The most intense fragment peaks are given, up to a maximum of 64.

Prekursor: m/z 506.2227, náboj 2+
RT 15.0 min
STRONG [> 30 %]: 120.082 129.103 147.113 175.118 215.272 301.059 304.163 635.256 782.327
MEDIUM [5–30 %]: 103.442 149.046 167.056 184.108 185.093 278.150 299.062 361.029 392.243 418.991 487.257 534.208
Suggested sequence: QTFTDDER
How sure: 99%
Next best: none in contention
Elemental formula: C41H62N12O18
Calculated mass: 1010.4305 Da
Error: +0.3 ppm
Matched intensity: 43%
Cleavages seen: 5 of 7
Source protein: Probable aminotransferase Rv3329 (Rv3329, O53379)
Position in protein: 397-404
Species: Mycobacterium tuberculosis
Order not fixed by the main ion series: Q1-T2
Annotated peaks: imm F (120.082) | y1 (175.118) | y2 (304.163) | y4 (534.208) | y5 (635.256) | y6 (782.327)

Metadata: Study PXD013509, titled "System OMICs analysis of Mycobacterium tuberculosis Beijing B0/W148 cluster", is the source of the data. Sample origin: Mycobacterium tuberculosis. The sample: material: cells; medium: Middlebrook 7H9 with OADC; extract: whole-cell lysate, in-gel trypsin digest. Digested with trypsin. Data acquired on Q Exactive.